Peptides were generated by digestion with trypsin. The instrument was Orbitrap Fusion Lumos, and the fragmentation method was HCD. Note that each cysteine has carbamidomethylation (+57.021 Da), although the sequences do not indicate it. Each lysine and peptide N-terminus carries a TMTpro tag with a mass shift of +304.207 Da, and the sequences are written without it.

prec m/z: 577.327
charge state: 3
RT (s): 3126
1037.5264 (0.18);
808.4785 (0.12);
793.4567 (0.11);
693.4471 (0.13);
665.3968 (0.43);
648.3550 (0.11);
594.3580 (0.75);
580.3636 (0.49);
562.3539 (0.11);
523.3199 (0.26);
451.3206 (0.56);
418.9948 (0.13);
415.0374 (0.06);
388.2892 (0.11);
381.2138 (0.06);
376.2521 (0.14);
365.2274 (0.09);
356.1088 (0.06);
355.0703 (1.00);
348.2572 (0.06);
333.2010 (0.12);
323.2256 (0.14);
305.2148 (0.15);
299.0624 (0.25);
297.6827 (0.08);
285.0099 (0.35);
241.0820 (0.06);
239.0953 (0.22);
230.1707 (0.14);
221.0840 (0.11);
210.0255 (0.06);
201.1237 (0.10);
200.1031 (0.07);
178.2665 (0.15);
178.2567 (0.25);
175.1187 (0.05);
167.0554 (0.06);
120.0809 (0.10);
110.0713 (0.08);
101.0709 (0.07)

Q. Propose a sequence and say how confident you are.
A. {"AFAAQEDLEK": "confident"}

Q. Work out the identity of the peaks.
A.
immonium Q: 101.0709
immonium F: 120.0809
internal-AQ: 200.1031
cleaved tag: 305.2148
a1: 348.2572
b1: 376.2521
y1: 451.3206
b2: 523.3199
y2-H2O: 562.3539
y2: 580.3636
b3: 594.3580
b4: 665.3968
y3: 693.4471
b5: 793.4567
y4: 808.4785
b7: 1037.5264

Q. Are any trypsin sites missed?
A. None were missed.

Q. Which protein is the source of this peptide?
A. Radixin (Rdx, P26043), residues 449 to 458.

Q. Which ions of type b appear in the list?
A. b1, b2, b3, b4, b5 and b7.

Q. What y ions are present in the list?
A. y1, y2, y3 and y4.